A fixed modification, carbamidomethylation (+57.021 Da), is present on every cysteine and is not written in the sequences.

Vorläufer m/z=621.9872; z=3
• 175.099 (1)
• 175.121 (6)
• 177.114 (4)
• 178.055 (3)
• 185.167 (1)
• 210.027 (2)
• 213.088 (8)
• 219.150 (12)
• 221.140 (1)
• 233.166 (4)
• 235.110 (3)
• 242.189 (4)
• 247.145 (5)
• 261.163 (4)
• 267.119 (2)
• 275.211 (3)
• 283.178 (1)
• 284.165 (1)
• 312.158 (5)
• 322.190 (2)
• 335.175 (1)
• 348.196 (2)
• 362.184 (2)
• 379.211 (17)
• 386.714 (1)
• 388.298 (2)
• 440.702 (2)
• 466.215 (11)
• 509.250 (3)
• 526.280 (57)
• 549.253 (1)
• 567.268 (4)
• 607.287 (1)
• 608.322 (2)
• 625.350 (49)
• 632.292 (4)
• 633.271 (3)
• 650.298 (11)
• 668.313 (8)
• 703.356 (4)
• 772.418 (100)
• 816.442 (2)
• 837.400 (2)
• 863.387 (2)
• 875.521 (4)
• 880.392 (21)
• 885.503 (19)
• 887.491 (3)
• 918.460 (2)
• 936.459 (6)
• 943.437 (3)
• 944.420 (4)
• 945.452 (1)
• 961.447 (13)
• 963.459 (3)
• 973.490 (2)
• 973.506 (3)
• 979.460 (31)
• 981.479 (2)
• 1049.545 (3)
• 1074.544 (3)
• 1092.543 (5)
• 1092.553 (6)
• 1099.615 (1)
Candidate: (carb)-MYKTTPDVIFVFGFR
Probability correct: 0.65
Competing matches: MYK(carb)TTPDVIFVFGFR (0.20); other (0.15)
From protein: Small ribosomal subunit protein eS24 (RPS24, P62847)
Protein positions: 47-61
Peaks accounted for (best match):
- 175.121: y1
- 213.088: int PD
- 219.150: int FV-CO
- 233.166: int IF-CO
- 247.145: int FV
- 261.163: int IF
- 312.158: int PDV
- 322.190: y2
- 362.184: y3-NH3
- 379.211: y3
- 386.714: y6(2+)
- 440.702: b7(2+)
- 466.215: b3
- 509.250: y4-NH3
- 526.280: y4
- 549.253: b4-H2O
- 567.268: b4
- 608.322: y5-NH3
- 625.350: y5
- 650.298: b5-H2O
- 668.313: b5
- 772.418: y6
- 880.392: b7
- 885.503: y7
- 961.447: b8-H2O
- 979.460: b8
- 1074.544: b9-H2O
- 1092.543: b9
- 1099.615: y9

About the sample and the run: The biological source of the sample is Homo sapiens. Protein digestion was performed with trypsin. The measurements were made on Orbitrap Exploris 480. Charge deconvolution was applied to those fragments whose charge was readable.